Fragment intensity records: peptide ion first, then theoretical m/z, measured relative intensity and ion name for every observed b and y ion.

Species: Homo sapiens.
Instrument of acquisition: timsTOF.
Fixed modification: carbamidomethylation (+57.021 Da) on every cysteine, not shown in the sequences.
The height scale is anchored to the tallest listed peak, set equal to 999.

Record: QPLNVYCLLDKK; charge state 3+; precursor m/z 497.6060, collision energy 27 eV
226.119	370	b2
275.208	550	y2
390.235	342	y3
470.252	999	y7++
503.319	500	y4
519.786	466	y8++
576.808	517	y9++
616.403	432	y5
633.350	421	y10++
776.433	275	y6
939.497	331	y7

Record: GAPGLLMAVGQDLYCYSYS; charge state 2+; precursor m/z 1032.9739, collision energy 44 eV
269.113	239	y2
356.145	611	y3
509.308	686	b6
640.349	872	b7
679.239	358	y5
711.386	679	b8
810.454	999	b9
995.534	373	b11
1425.599	440	y12

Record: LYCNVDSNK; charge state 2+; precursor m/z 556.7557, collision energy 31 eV
261.156	60	y2
277.155	133	b2
348.188	98	y3
437.185	71	b3
463.215	285	y4
551.228	154	b4
562.283	191	y5
650.297	176	b5
676.326	193	y6
765.324	57	b6
836.357	999	y7
966.399	41	b8
999.420	254	y8

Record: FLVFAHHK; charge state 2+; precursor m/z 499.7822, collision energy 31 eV
261.160	505	b2
360.228	211	b3
421.231	283	y3
492.268	415	y4
639.336	867	y5
715.393	999	b6
738.405	475	y6
851.489	680	y7
852.452	433	b7